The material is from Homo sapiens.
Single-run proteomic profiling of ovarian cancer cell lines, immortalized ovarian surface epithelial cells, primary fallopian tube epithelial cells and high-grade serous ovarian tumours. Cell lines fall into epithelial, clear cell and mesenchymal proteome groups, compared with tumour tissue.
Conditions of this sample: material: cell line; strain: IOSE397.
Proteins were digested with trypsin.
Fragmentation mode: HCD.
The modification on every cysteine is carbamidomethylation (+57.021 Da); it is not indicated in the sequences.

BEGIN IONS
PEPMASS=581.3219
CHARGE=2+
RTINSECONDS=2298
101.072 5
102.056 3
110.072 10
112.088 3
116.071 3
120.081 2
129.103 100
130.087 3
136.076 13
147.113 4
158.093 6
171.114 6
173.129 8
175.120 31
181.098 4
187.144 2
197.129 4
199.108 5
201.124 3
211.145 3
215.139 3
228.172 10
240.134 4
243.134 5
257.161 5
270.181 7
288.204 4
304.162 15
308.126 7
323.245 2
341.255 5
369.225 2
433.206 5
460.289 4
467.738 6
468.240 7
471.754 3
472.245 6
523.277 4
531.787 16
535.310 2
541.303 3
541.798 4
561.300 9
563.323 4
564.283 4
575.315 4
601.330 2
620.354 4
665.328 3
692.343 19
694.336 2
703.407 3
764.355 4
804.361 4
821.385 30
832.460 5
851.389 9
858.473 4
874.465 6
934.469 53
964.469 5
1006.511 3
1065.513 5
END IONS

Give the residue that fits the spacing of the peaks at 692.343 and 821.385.
Measured gap 129.042 versus residue mass 129.043: a match to glutamate (E).

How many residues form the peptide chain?
Length: 9 residues.

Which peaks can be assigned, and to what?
{"934.469": "y7", "175.120": "y1", "821.385": "y6", "692.343": "y5", "531.787": "y8^2+", "304.162": "y2", "228.172": "b2", "561.300": "y4", "468.240": "y7^2+ 13C", "467.738": "y7^2+", "158.093": "y1-17", "433.206": "y3", "341.255": "b3", "243.134": "internal LE", "523.277": "y8-17^2+", "858.473": "b7", "804.361": "y6-17", "215.139": "internal LE-28", "112.088": "immonium R-17", "102.056": "immonium E", "211.145": "b2-17", "323.245": "b3-18"}

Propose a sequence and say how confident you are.
VKLEMKEER
Certainty: 0.99